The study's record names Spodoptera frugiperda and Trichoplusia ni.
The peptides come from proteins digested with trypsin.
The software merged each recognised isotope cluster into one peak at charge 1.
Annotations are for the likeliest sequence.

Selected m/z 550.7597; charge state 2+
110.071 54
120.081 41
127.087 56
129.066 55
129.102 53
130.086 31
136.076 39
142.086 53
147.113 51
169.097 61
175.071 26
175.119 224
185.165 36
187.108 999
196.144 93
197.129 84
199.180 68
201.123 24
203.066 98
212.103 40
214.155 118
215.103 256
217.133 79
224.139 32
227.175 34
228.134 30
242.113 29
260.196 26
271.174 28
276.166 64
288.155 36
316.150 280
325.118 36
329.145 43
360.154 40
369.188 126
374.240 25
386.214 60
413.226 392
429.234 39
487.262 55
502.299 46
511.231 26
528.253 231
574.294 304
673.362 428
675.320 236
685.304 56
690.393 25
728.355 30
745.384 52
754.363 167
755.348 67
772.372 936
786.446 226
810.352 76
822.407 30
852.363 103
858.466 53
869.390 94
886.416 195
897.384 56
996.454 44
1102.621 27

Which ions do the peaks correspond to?
a2 187.11
y6 772.37
y3 413.23
b2 215.10
y5 675.32
y4 528.25
y1 175.12
y7 886.42
y6-H2O 754.36
y7-NH3 869.39
y6-NH3 755.35
y2 276.17
immonium H 110.07
b3 329.15
immonium F 120.08
int NP 212.10
int PFD 360.15
y4-NH3 511.23

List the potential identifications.
- DVNPFDHTR	0.99

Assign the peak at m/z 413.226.
That peak, m/z 413.226, is y3: the last 3 residues (HTR), charge 1+.

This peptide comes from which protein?
protein-tyrosine-phosphatase (LOC118263451, A0A9R0EFY4, Spodoptera frugiperda), residues 58 to 66 (other genes whose proteins hold it: 1).